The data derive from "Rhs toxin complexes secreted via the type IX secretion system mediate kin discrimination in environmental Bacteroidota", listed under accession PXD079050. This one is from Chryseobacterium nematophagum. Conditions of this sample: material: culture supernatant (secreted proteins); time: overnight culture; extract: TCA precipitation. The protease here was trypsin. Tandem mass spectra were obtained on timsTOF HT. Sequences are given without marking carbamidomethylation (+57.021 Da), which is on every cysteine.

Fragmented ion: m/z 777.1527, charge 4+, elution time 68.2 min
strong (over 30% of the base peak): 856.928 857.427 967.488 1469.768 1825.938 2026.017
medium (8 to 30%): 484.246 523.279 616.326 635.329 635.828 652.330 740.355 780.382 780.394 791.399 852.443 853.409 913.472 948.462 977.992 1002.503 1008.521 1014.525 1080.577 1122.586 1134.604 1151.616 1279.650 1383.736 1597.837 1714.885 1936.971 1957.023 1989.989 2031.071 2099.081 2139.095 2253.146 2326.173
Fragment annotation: 780.39 (y7) | 1122.59 (y10) | 635.33 (y11^2) | 1469.77 (y13) | 1597.84 (y14) | 856.93 (y15^2) | 1825.94 (y16) | 913.47 (y16^2) | 977.99 (y17^2) | 652.33 (y17^3) | 2026.02 (y18) | 2139.10 (y19) | 2253.15 (y20) | 740.36 (b6) | 967.49 (b8) | 484.25 (b8^2) | 1080.58 (b9) | 1151.62 (b10) | 2326.17 (b20) | 1936.97 (y17-H2O) | 1134.60 (b10-NH3) | 635.83 (y11^2+i) | 857.43 (y15^2+i)
Candidate peptides:
1. VKDFYSLNLAELDQSLFDKVYGEGNIK (90%)
Modifications: none | Chemical formula: C142H217N33O45 | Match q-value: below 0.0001 | Organism: Chryseobacterium nematophagum